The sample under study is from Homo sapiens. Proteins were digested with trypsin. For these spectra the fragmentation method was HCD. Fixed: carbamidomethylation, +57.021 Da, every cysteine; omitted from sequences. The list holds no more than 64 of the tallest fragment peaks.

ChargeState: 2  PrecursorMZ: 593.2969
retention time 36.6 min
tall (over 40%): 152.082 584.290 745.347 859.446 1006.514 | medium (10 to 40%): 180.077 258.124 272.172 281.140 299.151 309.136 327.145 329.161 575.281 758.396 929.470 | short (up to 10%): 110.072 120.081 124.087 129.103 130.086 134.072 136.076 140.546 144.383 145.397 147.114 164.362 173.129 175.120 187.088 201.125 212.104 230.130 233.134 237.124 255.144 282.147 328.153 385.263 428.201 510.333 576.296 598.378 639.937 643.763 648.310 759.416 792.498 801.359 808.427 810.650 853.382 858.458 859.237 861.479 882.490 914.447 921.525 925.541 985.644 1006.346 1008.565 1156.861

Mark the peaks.
y1 +R 175.12, y2 +P 272.17, y6 758.40, y7 +T 859.45, y8 +F 1006.51, b1 +[+42.0106]-H 180.08, b2 +F 327.15, y2-NH3 255.14, b2-H2O 309.14, a1 152.08, a2 299.15, precursor-H2O 2+ 584.29, H immonium 110.07, F immonium 120.08

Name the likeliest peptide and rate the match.
1. [+42.0106]-HFTCNVLPR (near certain)

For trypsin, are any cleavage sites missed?
Zero.

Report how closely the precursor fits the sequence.
Error +2.7 ppm vs. calculated m/z 593.2953.

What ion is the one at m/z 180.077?
For m/z 180.077, the assignment is b1: the first residue (H), charge 1+.